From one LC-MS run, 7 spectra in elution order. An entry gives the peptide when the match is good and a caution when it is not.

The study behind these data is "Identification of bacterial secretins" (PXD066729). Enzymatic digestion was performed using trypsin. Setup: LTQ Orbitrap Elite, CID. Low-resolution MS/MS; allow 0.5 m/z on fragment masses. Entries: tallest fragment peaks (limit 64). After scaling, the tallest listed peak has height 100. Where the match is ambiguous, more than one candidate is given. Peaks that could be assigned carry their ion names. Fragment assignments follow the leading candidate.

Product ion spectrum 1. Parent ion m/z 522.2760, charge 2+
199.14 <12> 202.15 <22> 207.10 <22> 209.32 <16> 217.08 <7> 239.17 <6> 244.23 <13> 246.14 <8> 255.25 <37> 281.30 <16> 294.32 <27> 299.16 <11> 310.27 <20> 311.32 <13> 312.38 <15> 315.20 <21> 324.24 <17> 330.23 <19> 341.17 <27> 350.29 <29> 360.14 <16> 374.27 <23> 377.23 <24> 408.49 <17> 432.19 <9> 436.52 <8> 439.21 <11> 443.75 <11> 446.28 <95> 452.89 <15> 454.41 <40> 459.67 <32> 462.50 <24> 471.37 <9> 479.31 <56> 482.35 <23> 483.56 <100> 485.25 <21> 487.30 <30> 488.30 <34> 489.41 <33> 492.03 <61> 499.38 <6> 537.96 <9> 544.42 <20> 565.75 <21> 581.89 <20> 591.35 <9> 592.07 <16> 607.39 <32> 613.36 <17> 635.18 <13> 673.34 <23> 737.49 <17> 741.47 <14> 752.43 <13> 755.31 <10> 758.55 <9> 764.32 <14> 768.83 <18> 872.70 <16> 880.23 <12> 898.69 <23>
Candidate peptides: not identified

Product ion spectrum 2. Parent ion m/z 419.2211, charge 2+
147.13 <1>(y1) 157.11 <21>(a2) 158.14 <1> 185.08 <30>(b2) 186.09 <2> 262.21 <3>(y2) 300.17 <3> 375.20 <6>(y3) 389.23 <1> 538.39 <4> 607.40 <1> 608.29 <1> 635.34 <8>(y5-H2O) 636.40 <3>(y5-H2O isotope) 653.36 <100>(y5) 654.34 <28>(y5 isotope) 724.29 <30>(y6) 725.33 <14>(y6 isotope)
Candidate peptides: {"LAYDIDK": "probable"}
Mass error: -0.4 ppm
Bond coverage: 5 of 6
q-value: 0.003

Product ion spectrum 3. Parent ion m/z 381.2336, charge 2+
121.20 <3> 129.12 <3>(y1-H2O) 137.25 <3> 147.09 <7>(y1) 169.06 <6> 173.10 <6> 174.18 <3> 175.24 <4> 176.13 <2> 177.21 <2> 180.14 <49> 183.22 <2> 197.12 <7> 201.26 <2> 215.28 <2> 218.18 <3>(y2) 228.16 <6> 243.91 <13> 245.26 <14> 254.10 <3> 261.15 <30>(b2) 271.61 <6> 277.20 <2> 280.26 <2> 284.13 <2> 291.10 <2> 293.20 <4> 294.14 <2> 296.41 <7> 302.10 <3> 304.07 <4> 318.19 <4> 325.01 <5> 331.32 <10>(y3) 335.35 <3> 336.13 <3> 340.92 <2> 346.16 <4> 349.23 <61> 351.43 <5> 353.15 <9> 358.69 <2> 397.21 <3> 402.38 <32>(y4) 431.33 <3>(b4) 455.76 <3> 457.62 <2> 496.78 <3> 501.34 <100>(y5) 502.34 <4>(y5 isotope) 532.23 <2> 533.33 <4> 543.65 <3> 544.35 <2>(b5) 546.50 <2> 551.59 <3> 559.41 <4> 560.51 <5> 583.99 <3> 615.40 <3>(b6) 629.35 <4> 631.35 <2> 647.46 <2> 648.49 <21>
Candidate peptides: {"M(+15.99)LVALAK": "probable"}
Mass error: +1.2 ppm
Bond coverage: 5 of 6
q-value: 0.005

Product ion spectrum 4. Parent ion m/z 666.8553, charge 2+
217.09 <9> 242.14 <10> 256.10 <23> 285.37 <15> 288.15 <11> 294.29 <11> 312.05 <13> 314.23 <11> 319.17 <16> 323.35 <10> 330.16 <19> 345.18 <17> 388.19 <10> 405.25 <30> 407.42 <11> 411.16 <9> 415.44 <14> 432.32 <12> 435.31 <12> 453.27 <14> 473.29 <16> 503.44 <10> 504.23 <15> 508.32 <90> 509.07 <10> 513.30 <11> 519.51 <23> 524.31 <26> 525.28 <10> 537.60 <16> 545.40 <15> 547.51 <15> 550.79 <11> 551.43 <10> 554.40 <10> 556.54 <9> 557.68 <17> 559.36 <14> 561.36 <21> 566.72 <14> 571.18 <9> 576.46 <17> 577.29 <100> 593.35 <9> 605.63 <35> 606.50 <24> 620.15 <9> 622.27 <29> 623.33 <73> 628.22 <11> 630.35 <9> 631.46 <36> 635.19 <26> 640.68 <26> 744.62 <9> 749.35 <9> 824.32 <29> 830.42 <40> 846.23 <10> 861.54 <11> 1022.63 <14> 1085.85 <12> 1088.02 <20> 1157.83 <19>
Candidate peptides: no reliable match

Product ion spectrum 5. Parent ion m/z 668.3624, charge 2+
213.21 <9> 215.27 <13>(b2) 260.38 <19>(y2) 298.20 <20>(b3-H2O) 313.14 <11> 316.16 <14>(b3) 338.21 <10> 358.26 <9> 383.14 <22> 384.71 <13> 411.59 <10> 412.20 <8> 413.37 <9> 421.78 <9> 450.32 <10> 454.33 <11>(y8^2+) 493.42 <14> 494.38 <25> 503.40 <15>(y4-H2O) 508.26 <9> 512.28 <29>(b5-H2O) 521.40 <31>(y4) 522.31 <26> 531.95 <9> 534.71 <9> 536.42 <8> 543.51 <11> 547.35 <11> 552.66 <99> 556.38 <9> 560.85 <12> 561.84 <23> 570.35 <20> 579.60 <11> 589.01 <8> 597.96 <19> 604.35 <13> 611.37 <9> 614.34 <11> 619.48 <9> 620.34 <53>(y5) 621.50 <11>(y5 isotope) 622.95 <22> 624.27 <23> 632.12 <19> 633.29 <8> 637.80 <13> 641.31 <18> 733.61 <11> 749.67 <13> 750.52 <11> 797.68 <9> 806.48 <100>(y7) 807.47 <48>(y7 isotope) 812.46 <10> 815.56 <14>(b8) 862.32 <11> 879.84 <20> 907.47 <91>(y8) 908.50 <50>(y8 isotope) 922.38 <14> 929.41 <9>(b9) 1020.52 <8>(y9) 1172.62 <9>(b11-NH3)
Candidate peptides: {"VDTLTGEVNFLK": "secure"}
Mass error: +1.5 ppm
Bond coverage: 8 of 11
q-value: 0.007

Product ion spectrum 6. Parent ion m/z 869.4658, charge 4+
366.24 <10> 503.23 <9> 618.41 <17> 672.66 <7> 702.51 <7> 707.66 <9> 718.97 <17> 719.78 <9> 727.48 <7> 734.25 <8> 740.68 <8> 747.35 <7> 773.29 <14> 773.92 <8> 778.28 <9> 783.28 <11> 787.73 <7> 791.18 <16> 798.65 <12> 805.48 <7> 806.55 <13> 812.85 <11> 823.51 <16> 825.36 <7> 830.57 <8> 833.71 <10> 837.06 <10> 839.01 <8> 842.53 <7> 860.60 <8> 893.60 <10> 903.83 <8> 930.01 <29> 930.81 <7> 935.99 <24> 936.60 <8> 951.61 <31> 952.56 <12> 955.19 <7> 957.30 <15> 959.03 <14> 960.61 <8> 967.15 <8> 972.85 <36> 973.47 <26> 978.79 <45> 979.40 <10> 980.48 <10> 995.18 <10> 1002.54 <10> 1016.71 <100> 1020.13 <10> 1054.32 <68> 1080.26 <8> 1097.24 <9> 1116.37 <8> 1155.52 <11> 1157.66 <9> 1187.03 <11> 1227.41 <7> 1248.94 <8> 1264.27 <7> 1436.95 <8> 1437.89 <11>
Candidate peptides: unassigned

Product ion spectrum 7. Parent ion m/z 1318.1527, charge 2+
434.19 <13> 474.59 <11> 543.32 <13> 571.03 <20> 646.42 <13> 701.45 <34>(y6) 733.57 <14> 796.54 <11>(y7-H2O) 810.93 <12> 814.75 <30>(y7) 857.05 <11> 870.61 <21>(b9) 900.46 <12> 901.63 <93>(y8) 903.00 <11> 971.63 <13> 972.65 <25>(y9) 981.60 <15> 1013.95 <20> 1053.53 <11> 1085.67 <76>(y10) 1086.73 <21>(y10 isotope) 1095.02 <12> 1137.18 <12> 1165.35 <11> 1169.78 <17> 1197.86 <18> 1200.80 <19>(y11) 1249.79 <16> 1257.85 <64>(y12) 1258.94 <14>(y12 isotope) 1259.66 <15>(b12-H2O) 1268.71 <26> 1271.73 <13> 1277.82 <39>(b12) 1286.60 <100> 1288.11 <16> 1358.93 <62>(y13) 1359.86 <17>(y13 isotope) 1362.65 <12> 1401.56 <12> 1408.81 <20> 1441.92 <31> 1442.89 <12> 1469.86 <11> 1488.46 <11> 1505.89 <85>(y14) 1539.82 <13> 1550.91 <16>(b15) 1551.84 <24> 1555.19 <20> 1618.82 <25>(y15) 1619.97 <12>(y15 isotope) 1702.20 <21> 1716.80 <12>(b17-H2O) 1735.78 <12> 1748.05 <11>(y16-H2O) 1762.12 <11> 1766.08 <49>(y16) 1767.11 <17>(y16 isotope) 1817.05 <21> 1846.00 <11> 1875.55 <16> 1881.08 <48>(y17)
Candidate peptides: {"GPGQQTSVDFLM(+15.99)TGDLASIIQEVGR": "secure"}
Mass error: -1.9 ppm
Bond coverage: 12 of 24
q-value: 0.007